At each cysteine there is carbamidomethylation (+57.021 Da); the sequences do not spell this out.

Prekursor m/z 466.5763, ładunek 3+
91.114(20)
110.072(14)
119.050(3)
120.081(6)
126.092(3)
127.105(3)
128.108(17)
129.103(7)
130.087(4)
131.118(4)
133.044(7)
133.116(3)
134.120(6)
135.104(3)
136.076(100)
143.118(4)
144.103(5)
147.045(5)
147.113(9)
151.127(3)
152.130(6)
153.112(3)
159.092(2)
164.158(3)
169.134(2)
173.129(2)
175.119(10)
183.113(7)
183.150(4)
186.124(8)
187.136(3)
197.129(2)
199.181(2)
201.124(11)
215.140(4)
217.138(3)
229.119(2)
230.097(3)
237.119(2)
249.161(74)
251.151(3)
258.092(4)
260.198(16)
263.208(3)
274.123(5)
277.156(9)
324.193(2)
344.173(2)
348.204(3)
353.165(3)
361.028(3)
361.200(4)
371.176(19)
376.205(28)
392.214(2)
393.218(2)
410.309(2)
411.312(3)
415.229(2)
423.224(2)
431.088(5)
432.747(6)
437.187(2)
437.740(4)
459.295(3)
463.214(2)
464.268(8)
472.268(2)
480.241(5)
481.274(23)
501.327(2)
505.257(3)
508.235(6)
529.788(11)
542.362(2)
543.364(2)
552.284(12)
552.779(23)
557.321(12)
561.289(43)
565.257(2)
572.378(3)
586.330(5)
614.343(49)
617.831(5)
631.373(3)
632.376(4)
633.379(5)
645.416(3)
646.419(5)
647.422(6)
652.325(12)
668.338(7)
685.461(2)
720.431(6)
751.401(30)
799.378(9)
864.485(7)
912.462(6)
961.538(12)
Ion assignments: 110.072 -> imm. H, 133.044 -> imm. C(cam), 136.076 -> imm. Y, 159.092 -> imm. W, 169.134 -> internal PV-CO, 175.119 -> y1, 197.129 -> internal PV, 230.097 -> internal CP-CO, 249.161 -> a2, 251.151 -> internal LH, 258.092 -> internal CP, 274.123 -> internal IC, 277.156 -> b2, 344.173 -> y2-NH3, 348.204 -> internal PLH, 361.200 -> y2, 371.176 -> internal ICP, 376.205 -> y6(2+), 432.747 -> y7(2+), 437.187 -> b3, 481.274 -> y8(2+), 508.235 -> internal CPLH, 552.779 -> y9-NH3(2+), 557.321 -> y4, 561.289 -> y9(2+), 614.343 -> y5, 617.831 -> y10(2+), 751.401 -> y6, 864.485 -> y7, 961.538 -> y8
Call: YICPLHGPVWR, 0.99
Molecular formula: C66H96N18O14S; Calculated monoisotopic mass: 1396.7074 Da; Backbone bonds with an ion: 9 of 10; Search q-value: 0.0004; Neutral mass: 1396.707 Da

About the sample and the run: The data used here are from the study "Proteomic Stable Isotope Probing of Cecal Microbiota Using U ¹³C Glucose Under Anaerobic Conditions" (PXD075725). Experimental condition: organism: mouse cecal microbiota; treatment: 100% U-13C glucose labelling; medium: deoxygenated M9 medium with 0.3 g/L sodium thioglycolate; setting: anaerobic incubation. Peptides were produced with trypsin as the protease. Acquisition: HCD on Orbitrap Fusion Lumos.